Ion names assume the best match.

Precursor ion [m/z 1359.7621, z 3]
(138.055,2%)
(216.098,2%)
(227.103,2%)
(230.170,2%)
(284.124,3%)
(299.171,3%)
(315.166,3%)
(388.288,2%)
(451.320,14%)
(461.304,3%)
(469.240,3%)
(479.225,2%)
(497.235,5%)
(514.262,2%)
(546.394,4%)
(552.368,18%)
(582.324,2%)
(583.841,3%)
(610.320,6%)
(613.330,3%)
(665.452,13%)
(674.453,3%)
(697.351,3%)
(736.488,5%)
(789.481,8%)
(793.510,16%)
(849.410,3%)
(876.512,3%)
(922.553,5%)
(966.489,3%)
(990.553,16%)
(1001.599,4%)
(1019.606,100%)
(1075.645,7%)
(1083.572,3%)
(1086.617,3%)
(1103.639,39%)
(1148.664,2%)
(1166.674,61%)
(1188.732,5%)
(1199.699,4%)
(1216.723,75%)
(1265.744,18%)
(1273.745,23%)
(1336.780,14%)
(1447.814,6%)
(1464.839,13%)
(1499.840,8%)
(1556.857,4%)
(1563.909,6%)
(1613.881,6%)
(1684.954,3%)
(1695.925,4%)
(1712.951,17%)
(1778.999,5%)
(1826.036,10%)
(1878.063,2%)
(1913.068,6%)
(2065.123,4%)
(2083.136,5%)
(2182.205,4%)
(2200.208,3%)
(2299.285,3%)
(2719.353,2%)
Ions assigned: y(7) (1019.606), b(8) (1216.723), y(8) (1166.674), b(7) (1103.639), b(9) (1273.745), y(9) (1265.744), y(2) (552.368), b(14) (1712.951), y(5) (793.510), b(6) (990.553), y(1) (451.320), y(10) (1336.780), y(11) (1464.839), y(3) (665.452), b(15) (1826.036), b(4) (789.481), b(11) (1499.840), a(7) (1075.645), b(13) (1613.881), y(12) (1563.909), y(11)-NH3 (1447.814), b(16) (1913.068), y(14) (1778.999), y(6) (922.553), y(4) (736.488), b(18)-H2O (2083.136), a(8) (1188.732), b(2) (546.394), b(19)-H2O (2182.205), b(8)-NH3 (1199.699), b(14)-NH3 (1695.925), b(12) (1556.857), y(7)-H2O (1001.599), int. VQA (299.171), int. GPE (284.124), b(20) (2299.285), b(19) (2200.208), b(3) (674.453), y(8) 2+ (583.841), b(5) (876.512), a(14) (1684.954), b(7)-NH3 (1086.617), int. SNL (315.166), y(8)-H2O (1148.664), int. SQ (216.098), int. PE (227.103), y(15) (1878.063)
Suggested sequence: IK(tmtpro)QDSNLIGPEGGVLSSTVVSQVQAVFPEGALTK(tmtpro), 99%
Modifications: a TMTpro tag on K2 and a TMTpro tag on K34
Calculated monoisotopic mass: 4076.2655 Da
Precursor error: -0.2 ppm
Share of listed intensity explained: 92%
Bond coverage: 28 of 33
Residues the ladder does not order: I1-K2, P10-E11, S17-V19, S21-Q22

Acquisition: The analysed material came from Rattus norvegicus. The sample was digested using trypsin. Acquisition instrument: Q Exactive HF.